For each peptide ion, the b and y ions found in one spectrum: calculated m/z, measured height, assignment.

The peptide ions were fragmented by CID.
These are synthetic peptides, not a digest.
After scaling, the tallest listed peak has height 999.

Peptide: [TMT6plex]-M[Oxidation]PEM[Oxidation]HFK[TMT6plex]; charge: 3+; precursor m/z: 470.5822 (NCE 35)
330.705|428 [y3(2+)]  376.276|820 [y1]  377.206|285 [b1]  404.223|856 [y4(2+)]  444.201|606 [b5(2+)]
517.271|250 [y6(2+)]  523.344|999 [y2]  603.301|428 [b3]  660.403|178 [y3]  750.336|178 [b4]

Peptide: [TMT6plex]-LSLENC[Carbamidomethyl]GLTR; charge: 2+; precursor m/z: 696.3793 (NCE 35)
276.167|30 [y2]  343.254|350 [b1]  389.251|20 [y3]  430.286|260 [b2]  446.272|110 [y4]
525.256|70 [y9(2+)]  543.370|180 [b3]  606.303|100 [y5]  672.413|629 [b4]  720.346|559 [y6]
786.456|180 [b5]  849.388|240 [y7]  946.487|140 [b6]  962.472|240 [y8]  1003.508|270 [b7]
1049.504|999 [y9]  1116.592|260 [b8]  1217.640|280 [b9]

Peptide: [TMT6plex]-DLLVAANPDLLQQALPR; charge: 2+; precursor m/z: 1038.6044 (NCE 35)
345.197|240 [b1]  385.256|10 [y3]  456.293|30 [y4]  458.281|380 [b2]  571.365|729 [b3]
584.352|40 [y5]  670.434|679 [b4]  712.410|70 [y6]  741.471|589 [b5]  812.508|480 [b6]
825.494|90 [y7]  926.551|669 [b7]  938.578|709 [y8]  1023.604|30 [b8]  1053.605|50 [y9]
1138.631|240 [b9]  1150.658|999 [y10]  1251.715|60 [b10]  1264.701|509 [y11]  1335.738|519 [y12]
1364.799|70 [b11]  1406.775|799 [y13]  1492.857|30 [b12]  1505.844|420 [y14]  1618.927|140 [y15]
1620.916|30 [b13]  1691.953|40 [b14]  1732.012|90 [y16]  1805.037|50 [b15]  1902.090|10 [b16]

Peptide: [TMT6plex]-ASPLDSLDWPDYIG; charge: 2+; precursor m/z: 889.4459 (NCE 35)
301.207|13 [b1]  388.239|40 [b2]  485.292|27 [b3]  564.266|426 [y5]  598.376|53 [b4]
713.403|107 [b5]  750.346|266 [y6]  800.435|53 [b6]  865.373|80 [y7]  913.519|133 [b7]
1028.546|240 [b8]  1065.489|200 [y9]  1180.516|40 [y10]  1214.625|999 [b9]  1293.600|599 [y11]
1426.705|13 [b11]  1477.685|27 [y13]  1589.769|27 [b12]

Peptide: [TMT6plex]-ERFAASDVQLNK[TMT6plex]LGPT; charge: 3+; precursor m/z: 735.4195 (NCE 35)
217.118|29 [y2]  274.140|29 [y3]  359.213|14 [b1]  387.224|29 [y4]  446.248|29 [b6(2+)]
486.308|14 [y7(2+)]  503.761|999 [b7(2+)]  515.314|14 [b2]  553.296|159 [b8(2+)]  617.325|796 [b9(2+)]
657.385|72 [y10(2+)]  662.382|14 [b3]  673.867|434 [b10(2+)]  744.482|87 [y5]  804.457|14 [b5]
858.525|275 [y6]  891.489|14 [b6]  909.517|652 [b12(2+)]  923.523|14 [y15(2+)]  966.059|362 [b13(2+)]
971.609|174 [y7]  994.570|811 [b14(2+)]  1006.516|101 [b7]  1099.667|43 [y8]  1105.584|87 [b8]
1198.736|203 [y9]  1233.642|58 [b9]  1346.727|14 [b10]

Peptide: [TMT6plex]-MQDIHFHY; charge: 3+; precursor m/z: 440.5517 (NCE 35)
182.081|210 [y1]  302.137|200 [y4(2+)]  319.140|50 [y2]  358.679|999 [y5(2+)]  361.211|30 [b1]
427.723|90 [b5(2+)]  466.208|90 [y3]  489.269|20 [b2]  501.257|40 [b6(2+)]  569.787|310 [b7(2+)]
603.267|140 [y4]  604.296|629 [b3]  716.352|20 [y5]  717.380|80 [b4]  1001.508|30 [b6]